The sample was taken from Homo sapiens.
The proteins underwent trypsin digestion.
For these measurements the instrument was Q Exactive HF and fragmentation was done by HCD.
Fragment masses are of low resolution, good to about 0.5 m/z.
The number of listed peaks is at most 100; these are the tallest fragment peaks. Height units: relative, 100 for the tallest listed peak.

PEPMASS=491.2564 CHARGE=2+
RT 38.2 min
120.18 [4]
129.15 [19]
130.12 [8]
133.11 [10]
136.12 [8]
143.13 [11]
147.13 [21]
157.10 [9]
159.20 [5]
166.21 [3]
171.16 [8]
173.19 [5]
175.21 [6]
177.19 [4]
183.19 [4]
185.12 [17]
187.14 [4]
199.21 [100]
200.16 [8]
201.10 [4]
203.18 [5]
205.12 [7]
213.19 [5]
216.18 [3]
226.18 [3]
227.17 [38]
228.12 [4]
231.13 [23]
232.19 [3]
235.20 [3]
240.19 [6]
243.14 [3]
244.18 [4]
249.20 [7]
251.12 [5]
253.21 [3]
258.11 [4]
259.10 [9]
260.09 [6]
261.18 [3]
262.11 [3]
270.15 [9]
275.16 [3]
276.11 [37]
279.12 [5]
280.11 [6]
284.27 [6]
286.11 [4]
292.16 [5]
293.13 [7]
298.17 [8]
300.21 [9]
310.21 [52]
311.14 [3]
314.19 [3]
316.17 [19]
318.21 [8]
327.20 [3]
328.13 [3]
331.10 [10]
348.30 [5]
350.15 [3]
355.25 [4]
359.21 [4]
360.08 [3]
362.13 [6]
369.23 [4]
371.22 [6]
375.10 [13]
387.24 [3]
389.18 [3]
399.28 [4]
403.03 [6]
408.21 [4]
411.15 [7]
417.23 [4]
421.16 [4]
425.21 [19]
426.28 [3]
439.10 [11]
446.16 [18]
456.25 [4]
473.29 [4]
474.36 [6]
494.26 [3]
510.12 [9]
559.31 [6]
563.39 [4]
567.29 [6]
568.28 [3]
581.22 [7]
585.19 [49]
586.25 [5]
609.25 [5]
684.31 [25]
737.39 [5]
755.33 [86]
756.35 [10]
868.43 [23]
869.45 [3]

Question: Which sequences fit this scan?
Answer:
- LLAVC[Carbamidomethyl]DYK (very high)

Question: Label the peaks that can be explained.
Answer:
199.21	a2+
755.33	y6+
310.21	y2+
585.19	y4+
227.17	b2+
684.31	y5+
868.43	y7+
147.13	y1+
129.15	y1-H2O+
425.21	y3+
756.35	y6+ isotope
270.15	a3+
136.12	Y immonium
298.17	b3+
280.11	b3-H2O+
586.25	y4+ isotope
292.16	y2-H2O+
408.21	y3-NH3+
426.28	y3+ isotope
869.45	y7+ isotope

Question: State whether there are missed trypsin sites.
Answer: There are none.

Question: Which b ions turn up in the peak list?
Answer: b2 and b3.

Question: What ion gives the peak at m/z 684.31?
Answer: m/z 684.31 is identified as y5+, representing the last 5 residues (VCDYK), charge 1+.